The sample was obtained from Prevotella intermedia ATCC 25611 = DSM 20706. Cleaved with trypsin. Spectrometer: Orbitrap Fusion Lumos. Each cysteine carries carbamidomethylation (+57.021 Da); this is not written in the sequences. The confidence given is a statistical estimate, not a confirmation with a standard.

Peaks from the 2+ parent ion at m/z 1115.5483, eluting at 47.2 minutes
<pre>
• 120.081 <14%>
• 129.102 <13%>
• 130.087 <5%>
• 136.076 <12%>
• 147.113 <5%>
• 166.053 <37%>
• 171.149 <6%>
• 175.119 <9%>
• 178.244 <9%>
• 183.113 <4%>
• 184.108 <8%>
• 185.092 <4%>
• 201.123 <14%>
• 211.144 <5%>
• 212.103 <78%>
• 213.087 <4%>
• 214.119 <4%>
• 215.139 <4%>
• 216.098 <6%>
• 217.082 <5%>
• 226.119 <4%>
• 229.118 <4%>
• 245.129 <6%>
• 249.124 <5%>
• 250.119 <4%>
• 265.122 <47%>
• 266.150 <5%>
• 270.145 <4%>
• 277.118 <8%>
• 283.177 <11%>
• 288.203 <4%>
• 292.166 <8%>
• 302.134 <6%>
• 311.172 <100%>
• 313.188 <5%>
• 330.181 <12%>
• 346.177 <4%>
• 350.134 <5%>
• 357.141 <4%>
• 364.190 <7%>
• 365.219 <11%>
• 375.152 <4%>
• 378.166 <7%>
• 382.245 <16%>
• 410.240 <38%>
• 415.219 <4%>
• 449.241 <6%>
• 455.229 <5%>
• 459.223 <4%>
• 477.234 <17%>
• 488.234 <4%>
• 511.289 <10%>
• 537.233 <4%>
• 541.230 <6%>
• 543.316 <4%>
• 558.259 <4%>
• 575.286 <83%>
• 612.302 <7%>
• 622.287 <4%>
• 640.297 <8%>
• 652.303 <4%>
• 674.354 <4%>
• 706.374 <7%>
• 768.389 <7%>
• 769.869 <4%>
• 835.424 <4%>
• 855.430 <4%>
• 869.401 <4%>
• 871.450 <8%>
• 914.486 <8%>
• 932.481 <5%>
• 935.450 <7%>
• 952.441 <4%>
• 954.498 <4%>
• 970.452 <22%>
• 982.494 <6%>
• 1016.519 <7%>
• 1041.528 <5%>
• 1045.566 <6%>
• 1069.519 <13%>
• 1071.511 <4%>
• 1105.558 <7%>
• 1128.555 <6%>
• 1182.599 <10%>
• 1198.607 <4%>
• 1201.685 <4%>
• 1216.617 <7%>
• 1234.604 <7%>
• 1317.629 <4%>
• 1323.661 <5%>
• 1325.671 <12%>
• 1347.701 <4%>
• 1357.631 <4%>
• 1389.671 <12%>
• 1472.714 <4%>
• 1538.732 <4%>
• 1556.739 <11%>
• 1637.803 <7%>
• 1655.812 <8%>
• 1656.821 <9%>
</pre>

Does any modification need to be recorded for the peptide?
Yes. Modification(s): oxidation on M20.

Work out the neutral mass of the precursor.
2229.082 Da, calculated as (m/z − 1.00728) × 2.

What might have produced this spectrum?
VTFEYKSDVLGTTDVPNVVM(ox) (99%)

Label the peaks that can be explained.
Imm-F (120.081), Imm-Y (136.076), y1+ (166.053), b2-H2O+ (183.113), b2+ (201.123), y2+ (265.122), internal SDV (302.134), internal VPN (311.172), internal NVV (313.188), b3-H2O+ (330.181), y3-H2O+ (346.177), y3+ (364.190), internal GTTD (375.152), internal TFE (378.166), internal VPNV (410.240), internal SDVL (415.219), a4+ (449.241), b4-H2O+ (459.223), b4+ (477.234), y5-CH4SO+ (511.289), internal TFEY (541.230), y5-NH3+ (558.259), y5+ (575.286), a5+ (612.302), b5-H2O+ (622.287), b5+ (640.297), y6+ (674.354), b6+ (768.389), b14-H2O++ (769.869), b7+ (855.430), b8-H2O+ (952.441), b8+ (970.452), a9+ (1041.528), b9+ (1069.519), b10+ (1182.599), b14-H2O+ (1538.732), b14+ (1556.739), b15-H2O+ (1637.803), b15+ (1655.812), b15+ isotope (1656.821)

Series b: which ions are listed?
b2, b4, b5, b6, b7, b8, b9, b10, b14 and b15.

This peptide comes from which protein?
Uncharacterized protein (CTM46_08640, A0A2D3LLM4), residues 78 to 97 (other genes whose proteins hold it: 11).

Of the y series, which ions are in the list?
y1, y2, y3, y5 and y6.

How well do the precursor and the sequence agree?
From the calculated m/z, 1115.5510, an error of -2.4 ppm follows.